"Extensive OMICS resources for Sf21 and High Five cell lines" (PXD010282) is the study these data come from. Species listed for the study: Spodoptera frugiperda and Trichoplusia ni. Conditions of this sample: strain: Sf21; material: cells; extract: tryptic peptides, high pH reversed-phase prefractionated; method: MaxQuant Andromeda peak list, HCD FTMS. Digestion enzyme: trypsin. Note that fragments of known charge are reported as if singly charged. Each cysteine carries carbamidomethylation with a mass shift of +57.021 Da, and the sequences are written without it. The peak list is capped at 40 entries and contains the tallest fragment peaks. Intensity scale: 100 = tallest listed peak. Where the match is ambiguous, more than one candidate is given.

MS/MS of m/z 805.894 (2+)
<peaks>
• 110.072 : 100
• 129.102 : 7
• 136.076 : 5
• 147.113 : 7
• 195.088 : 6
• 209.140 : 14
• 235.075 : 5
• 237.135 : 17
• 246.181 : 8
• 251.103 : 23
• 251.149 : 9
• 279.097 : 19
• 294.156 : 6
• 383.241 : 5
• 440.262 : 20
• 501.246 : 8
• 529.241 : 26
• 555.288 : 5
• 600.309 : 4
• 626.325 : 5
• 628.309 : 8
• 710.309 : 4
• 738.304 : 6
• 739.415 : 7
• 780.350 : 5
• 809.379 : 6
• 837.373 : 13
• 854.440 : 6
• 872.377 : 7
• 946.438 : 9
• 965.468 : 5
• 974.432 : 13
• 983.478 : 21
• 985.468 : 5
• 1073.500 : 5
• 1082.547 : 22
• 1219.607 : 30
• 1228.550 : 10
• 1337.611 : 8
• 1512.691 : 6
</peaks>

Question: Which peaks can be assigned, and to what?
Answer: 147.113 = y1 +K, 246.181 = y2 +V, 383.241 = y3 +H, 440.262 = y4 +G, 555.288 = y5 +D, 626.325 = y6 +A, 739.415 = y7 +L, 854.440 = y8 +D, 983.478 = y9 +E, 1082.547 = y10 +V, 1219.607 = y11 +H, 279.097 = b2 +DY, 529.241 = b4 +IH, 628.309 = b5 +V, 872.377 = b7 +ED, 985.468 = b8 +L, 1228.550 = b11 +ADG, 129.102 = y1-H2O, 965.468 = y9-H2O, 251.103 = a2, 501.246 = a4, 195.088 = int(GH), 209.140 = int(HV-CO), 237.135 = int(HV), 251.149 = int(IH), 294.156 = int(GHV), 110.072 = imm(H), 136.076 = imm(Y)

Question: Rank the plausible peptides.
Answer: DYIHVEDLADGHVK (confident, 99%)

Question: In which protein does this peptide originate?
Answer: UDP-glucose 4-epimerase (LOC118277511, A0A9R0EYD9, Spodoptera frugiperda), residues 255 to 268 (shared; other genes: 1).

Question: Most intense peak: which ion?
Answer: That's imm(H) at m/z 110.072, in other words the immonium ion of histidine.

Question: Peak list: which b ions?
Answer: b2, b4, b5, b7, b8 and b11.